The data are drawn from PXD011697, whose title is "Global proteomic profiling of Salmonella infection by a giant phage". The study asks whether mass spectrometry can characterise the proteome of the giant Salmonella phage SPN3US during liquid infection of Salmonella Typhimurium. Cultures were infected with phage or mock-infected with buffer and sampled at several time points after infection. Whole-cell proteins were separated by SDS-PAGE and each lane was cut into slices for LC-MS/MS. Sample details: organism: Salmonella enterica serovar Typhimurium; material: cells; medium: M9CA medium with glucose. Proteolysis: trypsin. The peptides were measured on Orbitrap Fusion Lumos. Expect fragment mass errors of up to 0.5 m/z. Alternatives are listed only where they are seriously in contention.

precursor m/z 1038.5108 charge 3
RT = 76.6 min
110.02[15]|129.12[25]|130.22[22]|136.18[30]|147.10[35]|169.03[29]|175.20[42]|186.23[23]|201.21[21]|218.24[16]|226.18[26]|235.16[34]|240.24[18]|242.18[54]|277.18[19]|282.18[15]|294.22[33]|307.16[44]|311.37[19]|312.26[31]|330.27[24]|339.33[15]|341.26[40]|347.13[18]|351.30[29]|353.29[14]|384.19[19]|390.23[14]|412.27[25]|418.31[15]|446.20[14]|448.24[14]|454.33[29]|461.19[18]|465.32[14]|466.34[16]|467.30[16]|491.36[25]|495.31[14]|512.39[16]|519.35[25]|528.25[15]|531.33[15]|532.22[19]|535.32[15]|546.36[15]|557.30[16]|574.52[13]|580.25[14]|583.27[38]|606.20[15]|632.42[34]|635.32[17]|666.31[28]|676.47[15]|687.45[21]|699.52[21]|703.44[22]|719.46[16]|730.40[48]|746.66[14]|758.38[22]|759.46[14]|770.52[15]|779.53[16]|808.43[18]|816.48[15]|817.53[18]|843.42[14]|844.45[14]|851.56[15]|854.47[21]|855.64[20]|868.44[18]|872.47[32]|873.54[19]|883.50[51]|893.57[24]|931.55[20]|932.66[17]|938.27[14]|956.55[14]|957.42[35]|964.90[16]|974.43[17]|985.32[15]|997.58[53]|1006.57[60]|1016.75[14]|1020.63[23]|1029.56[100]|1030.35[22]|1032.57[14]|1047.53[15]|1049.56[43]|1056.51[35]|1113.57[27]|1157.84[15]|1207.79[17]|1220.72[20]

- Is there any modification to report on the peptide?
  Yes, it has oxidation on M7, oxidation on M26 and carbamidomethylation on C29.

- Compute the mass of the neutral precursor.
  In daltons, 3112.511, from (m/z − 1.00728) × 3.

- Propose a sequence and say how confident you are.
  LQVAAGM[+15.9949]ANPSPPVGPALGQQGVNIM[+15.9949]EFC[+57.0215]K, probability 99%

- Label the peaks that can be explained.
  1029.56 y19 2+ or b22 2+, 242.18 b2, 730.40 y5, 307.16 y2, 341.26 b3, 583.27 y4, 1056.51 y8 or b11, 147.10 y1, 957.42 y7, 872.47 b9, 454.33 y3, 1113.57 y9, 129.12 y1-H2O, 412.27 b4, 1020.63 b22-H2O 2+ or y19-H2O 2+, 758.38 b8, 687.45 b7, 854.47 y15 2+ or b9-H2O, 873.54 b9 isotope, 512.39 a6, 557.30 y9 2+, 466.34 b5-NH3, 770.52 y13 2+, 465.32 b5-H2O, 1032.57 precursor-H2O 3+, 759.46 b8 isotope, 843.42 y6

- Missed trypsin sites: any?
  It has none.

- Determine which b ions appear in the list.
  b2, b3, b4, b7, b8 and b9.

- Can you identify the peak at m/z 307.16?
  The identity of the m/z 307.16 peak is y2: the last 2 residues (CK), charge 1+.

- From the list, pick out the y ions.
  y1, y2, y3, y4, y5, y6, y7, y9 and y13.